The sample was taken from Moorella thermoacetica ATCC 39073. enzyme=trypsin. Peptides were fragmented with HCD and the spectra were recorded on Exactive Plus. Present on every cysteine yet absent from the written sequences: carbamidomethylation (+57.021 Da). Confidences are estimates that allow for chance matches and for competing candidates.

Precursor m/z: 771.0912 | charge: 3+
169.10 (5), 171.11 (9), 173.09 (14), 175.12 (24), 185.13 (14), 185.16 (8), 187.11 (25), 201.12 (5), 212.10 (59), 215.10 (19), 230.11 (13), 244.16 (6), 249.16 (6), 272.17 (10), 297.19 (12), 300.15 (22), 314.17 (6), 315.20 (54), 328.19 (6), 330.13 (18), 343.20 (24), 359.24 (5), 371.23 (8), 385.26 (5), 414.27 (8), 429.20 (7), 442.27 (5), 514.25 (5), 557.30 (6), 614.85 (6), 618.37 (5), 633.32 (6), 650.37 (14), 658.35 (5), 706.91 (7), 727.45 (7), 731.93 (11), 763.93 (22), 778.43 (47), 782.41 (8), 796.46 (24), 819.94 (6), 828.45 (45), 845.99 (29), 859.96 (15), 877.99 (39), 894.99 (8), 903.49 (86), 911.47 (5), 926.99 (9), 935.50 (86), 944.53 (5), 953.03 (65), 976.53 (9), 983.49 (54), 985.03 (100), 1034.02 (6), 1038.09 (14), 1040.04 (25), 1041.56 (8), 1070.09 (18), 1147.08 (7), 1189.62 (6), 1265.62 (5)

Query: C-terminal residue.
Arginine [R].

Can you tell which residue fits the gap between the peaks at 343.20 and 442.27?
The peaks are 99.07 apart, matching valine (V) with residue mass 99.07.

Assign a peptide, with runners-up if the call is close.
ATGIVDVENLAAVVKNPAAM(ox)RR - 99%

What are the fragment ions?
y1 (175.12) | y11 2+ (614.85) | y12 2+ (650.37) | y13 2+ (706.91) | y14 2+ (763.93) | y15 2+ (828.45) | y16 2+ (877.99) | y17 2+ (935.50) | y18 2+ (985.03) | y20 2+ (1070.09) | b2 (173.09) | b3 (230.11) | b4 (343.20) | b5 (442.27) | y12-CH4SO 2+ (618.37) | y14-CH4SO 2+ (731.93) | y15-CH4SO 2+ (796.46) | y15-NH3 2+ (819.94) | y16-CH4SO 2+ (845.99) | y17-NH3 2+ (926.99) | y18-CH4SO 2+ (953.03) | y18-NH3 2+ (976.53) | y20-CH4SO 2+ (1038.09) | b3-H2O (212.10) | a4 (315.20) | a5 (414.27) | int. PA (169.10) | int. GI (171.11) | int. LA (185.13) | int. VD-CO (187.11) | int. VD (215.10) | int. VDV (314.17) | int. IVD (328.19) | int. TGIV (371.23)

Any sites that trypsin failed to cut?
2 (after K15 and R21).

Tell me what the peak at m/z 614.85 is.
m/z: 614.85 | Ion: y11 2+ | Description: the last 11 residues (AVVKNPAAMRR), charge 2+

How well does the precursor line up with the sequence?
The error is +1.7 ppm, given a calculated m/z of 771.0899.